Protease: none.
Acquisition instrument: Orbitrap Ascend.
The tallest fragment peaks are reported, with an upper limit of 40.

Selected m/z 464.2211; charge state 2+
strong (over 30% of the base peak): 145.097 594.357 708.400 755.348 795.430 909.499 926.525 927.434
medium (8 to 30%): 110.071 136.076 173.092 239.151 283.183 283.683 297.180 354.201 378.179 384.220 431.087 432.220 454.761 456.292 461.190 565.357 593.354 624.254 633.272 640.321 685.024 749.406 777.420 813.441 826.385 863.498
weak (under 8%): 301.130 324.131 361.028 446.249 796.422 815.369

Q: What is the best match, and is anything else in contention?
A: TADAHHYL
Conf.: 99%
Other possibilities: none

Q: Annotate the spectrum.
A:
ion	m/z
imm. H	110.071
imm. Y	136.076
a2	145.097
b2	173.092
internal-DAH	324.131
y6(2+)	378.179
y3	432.220
internal-DAHH	461.190
b6	633.272
y5	640.321
y6	755.348
y7	826.385
prec	927.434

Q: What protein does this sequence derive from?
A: Tyrosine-protein kinase JAK1 (JAK1, P23458), residues 416 to 423; it is shared, with other genes numbering 1.

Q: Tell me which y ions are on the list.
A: y3, y5, y6 and y7.

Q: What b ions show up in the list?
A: b2 and b6.